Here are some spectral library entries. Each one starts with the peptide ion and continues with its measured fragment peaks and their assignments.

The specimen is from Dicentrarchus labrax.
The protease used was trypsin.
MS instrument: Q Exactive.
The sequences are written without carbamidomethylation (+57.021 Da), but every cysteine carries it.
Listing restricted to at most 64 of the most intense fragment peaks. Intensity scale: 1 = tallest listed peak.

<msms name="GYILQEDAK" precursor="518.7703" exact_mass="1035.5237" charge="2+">
<m_z>72.08 84.05 84.08 86.10 87.06 88.04 91.06 101.07 102.06 110.07 115.05 120.08 129.10 130.09 131.12 132.08 136.08 147.11 167.06 175.12 183.11 193.10 197.13 199.18 201.12 209.06 218.15 221.09 225.12 226.08 227.18 239.10 242.15 243.11 249.16 282.07 289.15 299.06 324.08 333.18 334.18 344.98 355.13 356.11 358.14 359.03 371.19 373.14 415.04 437.21 444.17 444.20 462.22 470.24 486.22 548.25 566.26 572.27 573.25 590.28 679.34 703.36 794.37 816.45</m_z>
<rel>0.043 0.068 0.056 1.000 0.070 0.059 0.030 0.059 0.019 0.035 0.017 0.029 0.096 0.038 0.018 0.096 0.302 0.081 0.088 0.082 0.021 0.638 0.037 0.074 0.036 0.024 0.147 0.271 0.033 0.054 0.030 0.024 0.055 0.039 0.028 0.020 0.027 0.244 0.034 0.088 0.107 0.048 0.033 0.026 0.018 0.029 0.017 0.040 0.043 0.070 0.031 0.031 0.092 0.034 0.022 0.024 0.064 0.067 0.083 0.131 0.080 0.287 0.049 0.087</rel>
<assignment>"" "E-H2O immonium" "K-NH3 immonium" "L/I immonium" "" "D immonium" "" "Q immonium" "E immonium" "" "" "" "y1-H2O+" "y1-NH3+" "" "" "Y immonium" "y1+" "" "" "" "a2+" "" "internal-IL-CO" "y2-NH3+" "" "y2+" "b2+" "" "" "internal-IL" "" "internal-LQ" "" "" "" "" "" "" "y3+" "b3+" "" "internal-QED-H2O" "" "" "" "internal-LQE" "internal-QED" "" "" "internal-QEDA" "y4-H2O+" "y4+" "" "internal-LQED" "" "" "y5-H2O+" "y5-NH3+" "y5+" "" "y6+" "" "y7+"</assignment>
</msms>
Assignment confidence: 99%